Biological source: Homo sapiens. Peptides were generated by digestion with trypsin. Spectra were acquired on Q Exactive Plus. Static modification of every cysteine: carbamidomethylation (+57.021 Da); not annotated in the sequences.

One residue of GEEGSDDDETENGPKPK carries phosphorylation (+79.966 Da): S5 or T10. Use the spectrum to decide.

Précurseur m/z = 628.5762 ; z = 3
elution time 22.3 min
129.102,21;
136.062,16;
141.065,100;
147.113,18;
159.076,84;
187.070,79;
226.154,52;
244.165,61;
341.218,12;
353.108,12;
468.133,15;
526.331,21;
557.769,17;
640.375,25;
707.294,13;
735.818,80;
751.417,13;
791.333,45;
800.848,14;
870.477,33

Evidence: y10^2 at 557.769 and y8 at 870.477. Fits S5. Does not fit T10. It sits on S5: GEEGS[Phospho]DDDETENGPKPK.

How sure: 98%
Matched peaks: 129.102 -> y1-18 | 147.113 -> y1 | 159.076 -> a2 | 187.070 -> b2 | 226.154 -> y2-18 | 244.165 -> y2 | 526.331 -> y5 | 557.769 -> y10^2 | 640.375 -> y6 | 735.818 -> y14-98^2 | 751.417 -> y7-18 | 870.477 -> y8